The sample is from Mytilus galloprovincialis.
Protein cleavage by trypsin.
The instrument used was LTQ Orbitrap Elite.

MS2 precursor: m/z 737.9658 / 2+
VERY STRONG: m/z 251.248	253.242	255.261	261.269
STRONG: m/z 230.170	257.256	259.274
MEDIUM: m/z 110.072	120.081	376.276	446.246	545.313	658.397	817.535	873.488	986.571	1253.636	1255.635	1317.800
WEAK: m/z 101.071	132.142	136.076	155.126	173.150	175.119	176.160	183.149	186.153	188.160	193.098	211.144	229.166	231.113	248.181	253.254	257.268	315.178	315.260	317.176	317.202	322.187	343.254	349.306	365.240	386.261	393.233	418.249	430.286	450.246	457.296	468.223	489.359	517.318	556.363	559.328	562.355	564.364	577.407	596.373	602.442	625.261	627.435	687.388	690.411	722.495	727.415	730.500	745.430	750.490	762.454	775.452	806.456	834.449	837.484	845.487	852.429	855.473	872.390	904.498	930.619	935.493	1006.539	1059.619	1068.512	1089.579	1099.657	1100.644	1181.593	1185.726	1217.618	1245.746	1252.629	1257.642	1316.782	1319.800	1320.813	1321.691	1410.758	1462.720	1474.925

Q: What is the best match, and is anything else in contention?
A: (tmt)-SEVLSQLLK(tmt), 99%

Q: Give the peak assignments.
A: 376.28 is y1 +K(tmt) | 489.36 is y2 +L | 602.44 is y3 +L | 730.50 is y4 +Q | 817.54 is y5 +S | 930.62 is y6 +L | 317.20 is b1 +(tmt)-S | 446.25 is b2 +E | 545.31 is b3 +V | 658.40 is b4 +L | 745.43 is b5 +S | 873.49 is b6 +Q | 986.57 is b7 +L | 1099.66 is b8 +L | 457.30 is y6-NH3++ | 727.42 is b5-H2O | 855.47 is b6-H2O | 418.25 is a2 | 517.32 is a3 | 1474.93 is precursor | 101.07 is imm. Q | 230.17 is tag ion

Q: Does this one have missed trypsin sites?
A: The peptide contains none.

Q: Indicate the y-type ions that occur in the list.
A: y1, y2, y3, y4, y5 and y6.